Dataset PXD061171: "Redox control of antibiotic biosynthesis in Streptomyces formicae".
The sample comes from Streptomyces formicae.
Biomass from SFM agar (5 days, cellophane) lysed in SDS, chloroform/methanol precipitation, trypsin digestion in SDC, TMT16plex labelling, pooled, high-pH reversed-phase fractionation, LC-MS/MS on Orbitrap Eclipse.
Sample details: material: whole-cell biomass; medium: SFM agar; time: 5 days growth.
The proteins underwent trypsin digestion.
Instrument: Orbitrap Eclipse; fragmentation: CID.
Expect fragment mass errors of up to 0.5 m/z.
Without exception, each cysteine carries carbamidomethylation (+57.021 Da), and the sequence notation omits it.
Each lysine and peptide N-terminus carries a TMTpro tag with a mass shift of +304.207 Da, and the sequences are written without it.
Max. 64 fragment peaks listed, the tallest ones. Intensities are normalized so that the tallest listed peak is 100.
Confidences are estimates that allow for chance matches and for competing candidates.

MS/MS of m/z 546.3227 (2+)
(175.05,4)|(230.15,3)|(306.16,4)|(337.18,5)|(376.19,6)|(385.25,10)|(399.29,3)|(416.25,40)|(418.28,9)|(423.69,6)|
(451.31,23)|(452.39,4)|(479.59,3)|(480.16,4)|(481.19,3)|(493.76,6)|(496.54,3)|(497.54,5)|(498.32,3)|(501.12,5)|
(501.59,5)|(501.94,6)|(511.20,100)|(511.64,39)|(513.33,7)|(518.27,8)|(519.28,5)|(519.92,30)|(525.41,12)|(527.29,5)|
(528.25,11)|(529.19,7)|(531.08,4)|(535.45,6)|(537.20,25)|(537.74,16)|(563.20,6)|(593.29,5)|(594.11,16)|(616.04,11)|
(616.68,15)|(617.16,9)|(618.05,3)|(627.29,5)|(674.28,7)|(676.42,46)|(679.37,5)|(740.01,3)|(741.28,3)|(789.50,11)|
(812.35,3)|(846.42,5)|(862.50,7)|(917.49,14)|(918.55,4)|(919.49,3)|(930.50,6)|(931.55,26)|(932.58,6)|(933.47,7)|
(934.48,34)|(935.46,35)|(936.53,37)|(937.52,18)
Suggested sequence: LEELGAR
Est. probability: 90%
Next best: none
Monoisotopic mass: 1090.6307 Da
Precursor error: +0.1 ppm
Explained intensity: 24%
Backbone bonds with an ion: 5 of 6
Residues whose order the peaks leave open: none
Identified fragments:
175.05	y1
399.29	y4-NH3
416.25	y4
418.28	b1
527.29	y5-H2O
528.25	y5-NH3
537.20	p-H2O^2+
674.28	y6
676.42	b3
789.50	b4
846.42	b5
917.49	b6
918.55	b6 iso1